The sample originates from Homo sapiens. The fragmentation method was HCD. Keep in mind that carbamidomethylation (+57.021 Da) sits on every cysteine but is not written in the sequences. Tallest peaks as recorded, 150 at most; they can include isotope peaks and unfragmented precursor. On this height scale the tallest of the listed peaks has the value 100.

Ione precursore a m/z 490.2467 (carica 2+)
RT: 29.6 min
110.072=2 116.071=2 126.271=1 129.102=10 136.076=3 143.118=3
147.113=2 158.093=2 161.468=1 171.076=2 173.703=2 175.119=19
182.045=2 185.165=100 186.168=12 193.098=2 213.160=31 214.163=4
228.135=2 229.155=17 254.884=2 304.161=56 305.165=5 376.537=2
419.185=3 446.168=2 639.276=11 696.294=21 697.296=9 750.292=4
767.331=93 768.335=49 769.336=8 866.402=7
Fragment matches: 175.12 is y1 +R, 304.16 is y2 +E, 419.19 is y3 +D, 639.28 is y5 +GY, 696.29 is y6 +G, 767.33 is y7 +A, 866.40 is y8 +V, 213.16 is b2 +IV, 158.09 is y1-NH3, 185.17 is a2, 228.14 is VAG internal, 136.08 is Y immonium, 186.17 is a2 13C, 214.16 is b2 13C, 305.17 is y2 13C, 697.30 is y6 13C, 768.34 is y7 13C, 769.34 is y7 13C2
Possible peptides: {"IVAGGYDER": "99%"}
Modified residues: none | Elemental formula: C42H66N12O15 | Monoisotopic mass: 978.4771 Da | Precursor error: +1.8 ppm | Matched intensity: 89% | Bonds covered: 7 of 8 | Taxon: Homo sapiens